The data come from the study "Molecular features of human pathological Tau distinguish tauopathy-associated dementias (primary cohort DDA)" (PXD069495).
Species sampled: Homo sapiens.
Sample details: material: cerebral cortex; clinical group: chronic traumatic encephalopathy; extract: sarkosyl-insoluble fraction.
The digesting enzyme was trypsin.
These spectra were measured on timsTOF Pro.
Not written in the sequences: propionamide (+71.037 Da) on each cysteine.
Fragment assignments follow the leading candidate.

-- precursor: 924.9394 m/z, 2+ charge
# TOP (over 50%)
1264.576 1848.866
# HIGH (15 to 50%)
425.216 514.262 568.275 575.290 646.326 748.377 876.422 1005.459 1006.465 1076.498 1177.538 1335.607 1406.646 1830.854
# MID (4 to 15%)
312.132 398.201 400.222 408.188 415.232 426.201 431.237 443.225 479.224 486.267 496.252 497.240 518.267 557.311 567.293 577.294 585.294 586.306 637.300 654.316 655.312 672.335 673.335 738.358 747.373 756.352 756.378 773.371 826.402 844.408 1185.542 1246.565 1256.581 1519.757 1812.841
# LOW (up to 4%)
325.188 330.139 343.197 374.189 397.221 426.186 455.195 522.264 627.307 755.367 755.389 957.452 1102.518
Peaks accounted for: 312.132 (b4-H2O) | 330.139 (b4) | 343.197 (int SLAA) | 415.232 (a5) | 425.216 (b5-H2O) | 426.201 (b5-NH3) | 431.237 (y4) | 443.225 (b5) | 486.267 (a6) | 496.252 (b6-H2O) | 497.240 (b6-NH3) | 514.262 (b6) | 518.267 (y5) | 567.293 (b7-H2O) | 568.275 (b7-NH3) | 575.290 (y6) | 585.294 (b7) | 646.326 (y7) | 654.316 (b8-H2O) | 655.312 (b8-NH3) | 672.335 (b8) | 747.373 (y8) | 755.367 (b9-H2O) | 756.352 (b9-NH3) | 773.371 (b9) | 826.402 (b10-H2O) | 844.408 (b10) | 876.422 (y9) | 1005.459 (y10) | 1006.465 (y10 M+1) | 1076.498 (y11) | 1102.518 (b12) | 1177.538 (y12) | 1185.542 (b13-H2O) | 1246.565 (y13-H2O) | 1256.581 (b14-H2O) | 1264.576 (y13) | 1335.607 (y14) | 1406.646 (y15) | 1519.757 (y16) | 1848.866 (precursor)
Candidate: AGNSLAASTAEETAGSAQGR
Probability: 0.99
Other candidates: nothing close
PTMs: none
Chemical formula: C72H121N25O32
Cleavages seen: 13 of 19
Organism: Homo sapiens
Order not shown by the fragments: A1-S4, A17-R20